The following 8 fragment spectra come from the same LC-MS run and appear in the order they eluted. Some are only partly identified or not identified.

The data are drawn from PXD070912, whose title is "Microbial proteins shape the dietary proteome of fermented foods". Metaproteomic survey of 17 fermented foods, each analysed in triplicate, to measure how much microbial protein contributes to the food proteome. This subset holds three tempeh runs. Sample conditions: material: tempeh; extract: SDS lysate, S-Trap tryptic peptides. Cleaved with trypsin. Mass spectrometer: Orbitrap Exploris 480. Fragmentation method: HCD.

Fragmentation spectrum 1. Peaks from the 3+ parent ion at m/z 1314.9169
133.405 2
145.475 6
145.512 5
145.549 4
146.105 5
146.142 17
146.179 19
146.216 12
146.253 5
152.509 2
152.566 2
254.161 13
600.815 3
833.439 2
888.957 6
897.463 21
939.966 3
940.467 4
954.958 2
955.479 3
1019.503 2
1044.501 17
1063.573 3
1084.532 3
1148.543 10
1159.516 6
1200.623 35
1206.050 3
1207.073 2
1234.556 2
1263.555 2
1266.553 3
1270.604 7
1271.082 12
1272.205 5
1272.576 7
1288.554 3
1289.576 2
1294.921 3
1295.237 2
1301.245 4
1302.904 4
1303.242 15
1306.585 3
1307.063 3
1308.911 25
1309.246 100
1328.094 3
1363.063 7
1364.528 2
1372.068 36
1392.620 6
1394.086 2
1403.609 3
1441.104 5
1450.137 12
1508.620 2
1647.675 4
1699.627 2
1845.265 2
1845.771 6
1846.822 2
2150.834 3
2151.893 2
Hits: {"RPSHGKHEDDEDEDEEEDQPRPDHPPQRPSRPE": "highly likely, 90%"}
Assigned peaks:
m/z 254.161: b2
m/z 600.815: y10^2+
m/z 833.439: y14^2+
m/z 888.957: y15-NH3^2+
m/z 897.463: y15^2+
m/z 954.958: y16^2+
m/z 1019.503: y17^2+
m/z 1044.501: b9
m/z 1063.573: y9
m/z 1148.543: y19^2+
m/z 1159.516: b10
m/z 1200.623: y10
m/z 1206.050: y20^2+
m/z 1288.554: b11
m/z 1308.911: precursor-H2O^3+
m/z 1309.246: precursor-NH3^3+
m/z 1328.094: y22^2+
m/z 1363.063: b23-H2O^2+
m/z 1372.068: b23^2+
m/z 1392.620: y23^2+
m/z 1403.609: b12
m/z 1441.104: y24-H2O^2+
m/z 1450.137: y24^2+
m/z 1647.675: b14
m/z 1845.265: y31^2+
m/z 1845.771: y31^2+ iso1

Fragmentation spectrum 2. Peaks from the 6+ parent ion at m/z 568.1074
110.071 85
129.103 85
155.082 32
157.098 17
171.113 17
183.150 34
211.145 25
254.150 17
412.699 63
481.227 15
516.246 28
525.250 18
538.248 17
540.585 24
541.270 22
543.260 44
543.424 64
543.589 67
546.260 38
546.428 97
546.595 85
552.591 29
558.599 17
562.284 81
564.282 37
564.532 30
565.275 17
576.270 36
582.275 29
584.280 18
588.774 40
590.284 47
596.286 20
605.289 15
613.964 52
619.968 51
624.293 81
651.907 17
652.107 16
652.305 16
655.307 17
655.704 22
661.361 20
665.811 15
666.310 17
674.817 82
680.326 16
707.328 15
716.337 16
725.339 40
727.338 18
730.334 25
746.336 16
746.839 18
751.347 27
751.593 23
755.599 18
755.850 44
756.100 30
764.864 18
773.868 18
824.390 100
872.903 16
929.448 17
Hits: {"LPGVGGGNN[Deamidated]NKEHAHTTTAPTTATNHPADQHEK": "less likely, 25%", "LPGVGGGN[Deamidated]NNKEHAHTTTAPTTATNHPADQHEK": "less likely, 25%", "LPGVGGGNNN[Deamidated]KEHAHTTTAPTTATNHPADQHEK": "less likely, 25%"}
Assigned peaks under the best match:
m/z 110.071: H immonium
m/z 129.103: y1-H2O
m/z 183.150: a2
m/z 211.145: b2
m/z 254.150: int PGV
m/z 412.699: y7^2+
m/z 481.227: y8^2+
m/z 516.246: y14^3+
m/z 538.248: y9^2+
m/z 541.270: y4
m/z 565.275: precursor-NH3^6+
m/z 588.774: y10^2+
m/z 596.286: b18^3+
m/z 619.968: b19^3+
m/z 624.293: y11^2+
m/z 665.811: y12-H2O^2+
m/z 666.310: y12-NH3^2+
m/z 674.817: y12^2+
m/z 716.337: y13-H2O^2+
m/z 725.339: y13^2+
m/z 727.338: y6
m/z 764.864: y14-H2O^2+
m/z 773.868: y14^2+
m/z 824.390: y7
m/z 929.448: b19^2+

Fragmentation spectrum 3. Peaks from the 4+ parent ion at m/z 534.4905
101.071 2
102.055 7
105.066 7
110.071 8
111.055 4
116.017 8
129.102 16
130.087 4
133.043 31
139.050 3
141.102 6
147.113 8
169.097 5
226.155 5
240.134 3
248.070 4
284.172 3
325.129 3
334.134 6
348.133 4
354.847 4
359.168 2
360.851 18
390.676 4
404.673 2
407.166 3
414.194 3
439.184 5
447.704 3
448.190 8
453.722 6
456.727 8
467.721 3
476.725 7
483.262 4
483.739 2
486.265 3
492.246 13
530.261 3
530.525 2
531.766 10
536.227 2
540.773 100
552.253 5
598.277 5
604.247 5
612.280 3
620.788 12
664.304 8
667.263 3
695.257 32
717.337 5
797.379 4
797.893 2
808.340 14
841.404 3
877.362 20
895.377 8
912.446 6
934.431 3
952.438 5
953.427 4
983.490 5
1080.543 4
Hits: {"AN[Ammonia-loss]THQC[Carbamidomethyl]LSC[Carbamidomethyl]PAASRPGC[Carbamidomethyl]HK": "more likely than not, 65%", "ANTHQ[Ammonia-loss]C[Carbamidomethyl]LSC[Carbamidomethyl]PAASRPGC[Carbamidomethyl]HK": "less likely, 5%"}
Assigned peaks under the best match:
m/z 101.071: Q immonium
m/z 110.071: H immonium
m/z 129.102: y1-H2O
m/z 130.087: y1-NH3
m/z 133.043: C(cam) immonium
m/z 141.102: int PA-CO
m/z 147.113: y1
m/z 169.097: int PA
m/z 240.134: int PAA
m/z 248.070: int SC[Carbamidomethyl]
m/z 284.172: y2
m/z 348.133: b6^2+
m/z 360.851: y10^3+
m/z 404.673: b7^2+
m/z 407.166: b4
m/z 414.194: y11^3+
m/z 439.184: b8-H2O^2+
m/z 448.190: b8^2+
m/z 456.727: y8^2+
m/z 492.246: y9^2+
m/z 531.766: y10-H2O^2+
m/z 540.773: y10^2+
m/z 598.277: y5
m/z 612.280: y11-NH3^2+
m/z 620.788: y11^2+
m/z 664.304: y12^2+
m/z 667.263: a6
m/z 695.257: b6
m/z 808.340: b7
m/z 841.404: y7
m/z 877.362: b8-H2O
m/z 895.377: b8
m/z 912.446: y8
m/z 983.490: y9
m/z 1080.543: y10

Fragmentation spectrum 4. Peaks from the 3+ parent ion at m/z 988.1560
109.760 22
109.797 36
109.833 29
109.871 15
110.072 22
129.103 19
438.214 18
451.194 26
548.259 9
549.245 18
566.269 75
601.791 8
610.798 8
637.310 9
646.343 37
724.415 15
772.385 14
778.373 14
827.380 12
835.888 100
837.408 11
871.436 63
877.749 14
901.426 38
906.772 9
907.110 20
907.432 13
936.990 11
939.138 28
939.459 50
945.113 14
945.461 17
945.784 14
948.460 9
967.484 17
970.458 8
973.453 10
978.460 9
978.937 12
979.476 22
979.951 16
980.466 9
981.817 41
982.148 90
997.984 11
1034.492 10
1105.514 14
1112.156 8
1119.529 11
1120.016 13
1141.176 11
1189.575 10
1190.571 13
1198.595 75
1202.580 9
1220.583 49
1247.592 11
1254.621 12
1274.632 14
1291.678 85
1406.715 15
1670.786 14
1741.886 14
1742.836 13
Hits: {"KDGHQPGWQSVPTHDPQVQDAANHAIK isolated at M+1": "highly likely, 90%"}
Assigned peaks:
m/z 110.072: H immonium
m/z 129.103: y1-H2O
m/z 438.214: b4
m/z 451.194: int PTHD
m/z 548.259: b5-H2O
m/z 549.245: b5-NH3
m/z 566.269: b5
m/z 601.791: b11-H2O^2+
m/z 610.798: b11^2+
m/z 646.343: y12^2+
m/z 724.415: y7
m/z 772.385: y14^2+
m/z 778.373: b14^2+
m/z 827.380: b15-NH3^2+
m/z 835.888: b15^2+
m/z 871.436: y16^2+
m/z 939.459: b17-H2O^2+
m/z 948.460: b17^2+
m/z 967.484: y9
m/z 981.817: precursor-H2O^3+
m/z 982.148: precursor-NH3^3+
m/z 997.984: b18^2+
m/z 1034.492: b9
m/z 1119.529: b20^2+
m/z 1189.575: y22-H2O^2+
m/z 1190.571: b22^2+
m/z 1198.595: y22^2+
m/z 1202.580: b11-H2O
m/z 1220.583: b11
m/z 1247.592: b23^2+
m/z 1274.632: y12-NH3
m/z 1291.678: y12
m/z 1406.715: y13
m/z 1670.786: b15
m/z 1741.886: y16

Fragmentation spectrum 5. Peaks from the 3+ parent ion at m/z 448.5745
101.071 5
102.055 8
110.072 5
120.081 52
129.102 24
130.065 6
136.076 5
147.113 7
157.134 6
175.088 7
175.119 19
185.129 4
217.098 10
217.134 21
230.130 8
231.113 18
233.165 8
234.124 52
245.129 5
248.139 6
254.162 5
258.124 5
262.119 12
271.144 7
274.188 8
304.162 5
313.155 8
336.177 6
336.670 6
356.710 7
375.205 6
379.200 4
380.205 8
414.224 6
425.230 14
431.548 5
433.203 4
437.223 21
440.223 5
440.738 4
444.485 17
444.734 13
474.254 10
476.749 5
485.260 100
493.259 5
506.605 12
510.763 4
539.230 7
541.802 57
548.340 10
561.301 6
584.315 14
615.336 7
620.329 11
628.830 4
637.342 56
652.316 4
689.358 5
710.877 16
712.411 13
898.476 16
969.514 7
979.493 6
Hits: {"NFLAGEKD[Dehydrated]NVVR": "highly likely, 85%"}
Assigned peaks:
m/z 102.055: E immonium
m/z 120.081: F immonium
m/z 157.134: int LA-CO
m/z 175.119: y1
m/z 185.129: int LA
m/z 234.124: a2
m/z 262.119: b2
m/z 274.188: y2
m/z 356.710: y6^2+
m/z 375.205: b3
m/z 440.738: y8-H2O^2+
m/z 476.749: y9-NH3^2+
m/z 485.260: y9^2+
m/z 541.802: y10^2+
m/z 584.315: y5
m/z 615.336: y11^2+
m/z 712.411: y6
m/z 898.476: y8
m/z 969.514: y9

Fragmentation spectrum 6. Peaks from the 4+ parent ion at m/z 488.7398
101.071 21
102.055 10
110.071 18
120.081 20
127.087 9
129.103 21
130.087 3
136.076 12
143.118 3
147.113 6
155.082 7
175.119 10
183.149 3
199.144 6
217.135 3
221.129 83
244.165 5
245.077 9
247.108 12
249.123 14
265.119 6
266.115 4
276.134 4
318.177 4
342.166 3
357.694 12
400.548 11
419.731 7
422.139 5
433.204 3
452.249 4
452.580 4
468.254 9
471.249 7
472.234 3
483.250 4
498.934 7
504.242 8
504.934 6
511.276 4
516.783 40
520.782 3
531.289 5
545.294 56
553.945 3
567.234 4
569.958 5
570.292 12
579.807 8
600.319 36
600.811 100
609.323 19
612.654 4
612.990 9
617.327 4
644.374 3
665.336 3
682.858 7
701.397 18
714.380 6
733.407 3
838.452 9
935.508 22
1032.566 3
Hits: {"EYM[Oxidation]TGPVHGIHPLAN[Deamidated]GGGK": "almost certain, 98%"}
Assigned peaks:
m/z 102.055: a1
m/z 110.071: H immonium
m/z 129.103: y1-H2O
m/z 130.087: y1-NH3
m/z 136.076: Y immonium
m/z 147.113: y1
m/z 265.119: a2
m/z 318.177: y4
m/z 357.694: y8^2+
m/z 422.139: b3-H2O
m/z 433.204: y5
m/z 452.249: y14^3+
m/z 452.580: y14^3+ iso1
m/z 471.249: y15^3+
m/z 504.242: y6
m/z 504.934: y16^3+
m/z 511.276: y11^2+
m/z 553.945: y17^3+
m/z 579.807: y12^2+
m/z 617.327: y7
m/z 714.380: y8

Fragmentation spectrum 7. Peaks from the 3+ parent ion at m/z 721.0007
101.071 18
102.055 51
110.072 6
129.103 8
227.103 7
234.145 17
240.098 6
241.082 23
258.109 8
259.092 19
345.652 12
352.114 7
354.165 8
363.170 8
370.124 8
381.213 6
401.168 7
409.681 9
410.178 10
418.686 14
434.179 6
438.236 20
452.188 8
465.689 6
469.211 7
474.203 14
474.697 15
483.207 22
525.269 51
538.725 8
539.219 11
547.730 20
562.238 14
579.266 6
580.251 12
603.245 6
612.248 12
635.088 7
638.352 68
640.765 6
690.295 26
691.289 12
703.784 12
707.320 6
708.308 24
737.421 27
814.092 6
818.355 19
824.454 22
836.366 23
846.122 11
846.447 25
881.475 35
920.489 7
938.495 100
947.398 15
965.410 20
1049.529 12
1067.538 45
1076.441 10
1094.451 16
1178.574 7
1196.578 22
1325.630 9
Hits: {"Q[Deamidated]GQHQQQEEEGGSVLSGFSK": "highly likely, 90%", "QGQ[Deamidated]HQQQEEEGGSVLSGFSK": "less likely, 5%"}
Assigned peaks under the best match:
m/z 101.071: Q immonium
m/z 102.055: a1
m/z 110.072: H immonium
m/z 129.103: y1-H2O
m/z 234.145: y2
m/z 240.098: int QE-H2O
m/z 241.082: int EE-H2O
m/z 258.109: int QE
m/z 259.092: int EE
m/z 345.652: b6-H2O^2+
m/z 381.213: y3
m/z 409.681: b7-H2O^2+
m/z 410.178: b7-NH3^2+
m/z 418.686: b7^2+
m/z 434.179: b4-H2O
m/z 438.236: y4
m/z 452.188: b4
m/z 474.203: b8-H2O^2+
m/z 474.697: b8-NH3^2+
m/z 483.207: b8^2+
m/z 525.269: y5
m/z 538.725: b9-H2O^2+
m/z 539.219: b9-NH3^2+
m/z 547.730: b9^2+
m/z 562.238: b5-H2O
m/z 580.251: b5
m/z 603.245: b10-H2O^2+
m/z 612.248: b10^2+
m/z 638.352: y6
m/z 640.765: b11^2+
m/z 690.295: b6-H2O
m/z 703.784: b13-H2O^2+
m/z 708.308: b6
m/z 737.421: y7
m/z 818.355: b7-H2O
m/z 824.454: y8
m/z 836.366: b7
m/z 881.475: y9
m/z 920.489: y10-H2O
m/z 938.495: y10
m/z 947.398: b8-H2O
m/z 965.410: b8
m/z 1049.529: y11-H2O
m/z 1067.538: y11
m/z 1076.441: b9-H2O
m/z 1094.451: b9
m/z 1178.574: y12-H2O
m/z 1196.578: y12
m/z 1325.630: y13

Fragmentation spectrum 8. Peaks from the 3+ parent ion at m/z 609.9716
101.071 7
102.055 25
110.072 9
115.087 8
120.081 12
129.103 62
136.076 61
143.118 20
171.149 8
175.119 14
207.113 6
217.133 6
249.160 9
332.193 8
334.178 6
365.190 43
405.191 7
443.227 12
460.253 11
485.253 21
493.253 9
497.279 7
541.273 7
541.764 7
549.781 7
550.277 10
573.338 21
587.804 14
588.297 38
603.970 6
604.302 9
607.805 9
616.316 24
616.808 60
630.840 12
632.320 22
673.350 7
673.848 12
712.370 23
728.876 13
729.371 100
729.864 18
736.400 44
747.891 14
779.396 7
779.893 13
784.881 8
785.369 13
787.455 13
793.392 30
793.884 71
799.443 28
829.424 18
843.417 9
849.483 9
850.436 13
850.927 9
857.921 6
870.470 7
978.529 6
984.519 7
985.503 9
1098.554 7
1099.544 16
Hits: {"LKVREDEN[Deamidated]NPFYFR": "highly likely, 95%"}
Assigned peaks:
m/z 102.055: E immonium
m/z 120.081: F immonium
m/z 136.076: Y immonium
m/z 175.119: y1
m/z 365.190: y5^2+
m/z 485.253: y3
m/z 493.253: b8^2+
m/z 541.273: b9-H2O^2+
m/z 541.764: b9-NH3^2+
m/z 550.277: b9^2+
m/z 603.970: precursor-H2O^3+
m/z 604.302: precursor-NH3^3+
m/z 632.320: y4
m/z 729.371: y5
m/z 843.417: y6
m/z 857.921: y13^2+
m/z 870.470: b7
m/z 985.503: b8
m/z 1099.544: b9